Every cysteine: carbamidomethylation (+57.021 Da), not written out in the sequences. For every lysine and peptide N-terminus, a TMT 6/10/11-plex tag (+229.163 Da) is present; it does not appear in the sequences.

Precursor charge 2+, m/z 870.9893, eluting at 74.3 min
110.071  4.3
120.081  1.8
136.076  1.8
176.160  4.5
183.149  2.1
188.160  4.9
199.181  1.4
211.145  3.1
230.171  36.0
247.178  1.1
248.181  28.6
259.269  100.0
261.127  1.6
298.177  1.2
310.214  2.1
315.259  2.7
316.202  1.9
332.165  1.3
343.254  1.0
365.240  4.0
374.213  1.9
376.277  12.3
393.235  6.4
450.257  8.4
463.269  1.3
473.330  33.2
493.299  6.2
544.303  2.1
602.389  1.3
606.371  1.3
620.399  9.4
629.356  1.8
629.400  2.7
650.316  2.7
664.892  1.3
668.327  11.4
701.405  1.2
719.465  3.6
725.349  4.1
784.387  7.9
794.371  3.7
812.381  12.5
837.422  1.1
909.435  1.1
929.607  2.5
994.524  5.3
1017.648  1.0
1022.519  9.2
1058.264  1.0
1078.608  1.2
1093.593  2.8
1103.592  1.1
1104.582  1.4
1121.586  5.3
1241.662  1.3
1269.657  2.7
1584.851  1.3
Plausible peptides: {"YGW(diox)GSPLVFPK": 0.90}
Modified residues: dioxidation on W3; Matched intensity: 50%; Backbone bonds with an ion: 10 of 10; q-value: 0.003; Protein: Probable NADH-dependent butanol dehydrogenase 1 (yugJ, O05239); Protein positions: 161-171; Measured neutral mass: 1739.964 Da; Order taken from the database: none
Peak identities:
110.071  4.3 ?
120.081  1.8 immonium F
136.076  1.8 immonium Y
176.160  4.5 ?
183.149  2.1 ?
188.160  4.9 ?
199.181  1.4 ?
211.145  3.1 ?
230.171  36.0 intact tag
247.178  1.1 ?
248.181  28.6 ?
259.269  100.0 ?
261.127  1.6 ?
298.177  1.2 SPL internal
310.214  2.1 PLV internal
315.259  2.7 ?
316.202  1.9 ?
332.165  1.3 ?
343.254  1.0 ?
365.240  4.0 a1
374.213  1.9 ?
376.277  12.3 y1
393.235  6.4 b1
450.257  8.4 b2
463.269  1.3 ?
473.330  33.2 y2
493.299  6.2 ?
544.303  2.1 ?
602.389  1.3 y3-18
606.371  1.3 ?
620.399  9.4 y3
629.356  1.8 ?
629.400  2.7 ?
650.316  2.7 b3-18
664.892  1.3 ?
668.327  11.4 b3
701.405  1.2 ?
719.465  3.6 y4
725.349  4.1 b4
784.387  7.9 a5
794.371  3.7 b5-18
812.381  12.5 b5
837.422  1.1 ?
909.435  1.1 b6
929.607  2.5 y6
994.524  5.3 a7
1017.648  1.0 ?
1022.519  9.2 b7
1058.264  1.0 ?
1078.608  1.2 ?
1093.593  2.8 a8
1103.592  1.1 ?
1104.582  1.4 ?
1121.586  5.3 b8
1241.662  1.3 ?
1269.657  2.7 ?
1584.851  1.3 ?

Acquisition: The material is from Bacillus subtilis PY79. Sample conditions: strain: PY79; material: mature spores; extract: high pH reversed-phase peptide fraction; fraction: 7. The proteins underwent trypsin digestion. Instrument used: Orbitrap Fusion.